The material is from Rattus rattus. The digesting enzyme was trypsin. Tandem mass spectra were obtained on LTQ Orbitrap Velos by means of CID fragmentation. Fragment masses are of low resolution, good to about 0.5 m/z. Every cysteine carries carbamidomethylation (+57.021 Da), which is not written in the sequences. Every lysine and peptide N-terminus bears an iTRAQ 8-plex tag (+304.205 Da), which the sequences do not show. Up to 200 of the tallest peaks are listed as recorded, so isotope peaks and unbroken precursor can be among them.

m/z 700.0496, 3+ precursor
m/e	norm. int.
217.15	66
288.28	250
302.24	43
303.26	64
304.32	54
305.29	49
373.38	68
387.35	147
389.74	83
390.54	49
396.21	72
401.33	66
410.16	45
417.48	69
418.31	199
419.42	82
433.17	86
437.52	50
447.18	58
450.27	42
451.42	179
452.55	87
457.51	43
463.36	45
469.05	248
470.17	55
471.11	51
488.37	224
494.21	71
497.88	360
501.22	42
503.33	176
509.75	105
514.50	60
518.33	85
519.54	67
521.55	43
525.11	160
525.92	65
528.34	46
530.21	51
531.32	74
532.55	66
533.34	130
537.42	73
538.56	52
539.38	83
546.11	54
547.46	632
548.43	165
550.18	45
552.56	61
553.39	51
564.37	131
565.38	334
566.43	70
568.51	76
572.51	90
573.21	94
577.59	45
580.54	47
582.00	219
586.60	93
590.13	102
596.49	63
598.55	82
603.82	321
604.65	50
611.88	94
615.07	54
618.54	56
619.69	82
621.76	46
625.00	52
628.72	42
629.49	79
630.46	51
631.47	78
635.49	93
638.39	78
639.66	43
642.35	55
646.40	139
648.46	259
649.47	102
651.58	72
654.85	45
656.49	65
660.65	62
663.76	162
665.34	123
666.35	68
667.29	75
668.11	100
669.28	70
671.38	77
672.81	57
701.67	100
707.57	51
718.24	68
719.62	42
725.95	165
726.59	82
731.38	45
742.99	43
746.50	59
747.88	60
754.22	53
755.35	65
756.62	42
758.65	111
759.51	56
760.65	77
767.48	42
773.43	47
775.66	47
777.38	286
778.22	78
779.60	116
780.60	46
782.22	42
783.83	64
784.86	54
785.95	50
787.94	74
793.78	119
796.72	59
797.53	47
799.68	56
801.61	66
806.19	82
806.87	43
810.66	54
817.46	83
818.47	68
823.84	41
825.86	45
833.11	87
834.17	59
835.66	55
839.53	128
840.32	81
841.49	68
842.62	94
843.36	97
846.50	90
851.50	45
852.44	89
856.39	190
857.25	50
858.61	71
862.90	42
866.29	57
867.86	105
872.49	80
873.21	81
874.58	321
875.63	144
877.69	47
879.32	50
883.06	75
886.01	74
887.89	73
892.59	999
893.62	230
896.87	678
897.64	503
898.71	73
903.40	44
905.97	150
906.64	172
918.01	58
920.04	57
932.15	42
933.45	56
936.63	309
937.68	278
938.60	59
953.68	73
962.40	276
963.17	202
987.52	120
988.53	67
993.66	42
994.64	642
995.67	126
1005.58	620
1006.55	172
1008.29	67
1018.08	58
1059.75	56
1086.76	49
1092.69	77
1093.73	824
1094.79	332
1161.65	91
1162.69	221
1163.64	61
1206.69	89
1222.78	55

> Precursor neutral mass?
2097.127 Da, the result of (m/z minus 1.00728) times 3.

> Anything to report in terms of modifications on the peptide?
No, none.

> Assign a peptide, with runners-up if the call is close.
LFQPFGVIDECTVLR
ID confidence: 99%

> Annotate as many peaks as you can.
288.28: y2 | 387.35: y3 | 488.37: y4 | 648.46: y5 | 777.38: y6 | 892.59: y7 | 1005.58: y8 | 503.33: y8 2+ | 1161.65: y10 | 418.31: b1 | 565.38: b2 | 994.64: b6 | 497.88: b6 2+ | 1093.73: b7 | 1206.69: b8 | 603.82: b8 2+ | 725.95: b10 2+ | 806.19: b11 2+ | 905.97: b13 2+ | 537.42: a2 | 547.46: b7 2+ or b2-H2O | 566.43: b2 isotope | 649.47: y5 isotope | 778.22: y6 isotope | 893.62: y7 isotope | 995.67: b6 isotope | 1006.55: y8 isotope | 1094.79: b7 isotope

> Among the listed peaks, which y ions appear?
y2, y3, y4, y5, y6, y7, y8 and y10.

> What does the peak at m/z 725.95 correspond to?
Identity of m/z 725.95: b10 2+ - the first 10 residues (LFQPFGVIDE), charge 2+.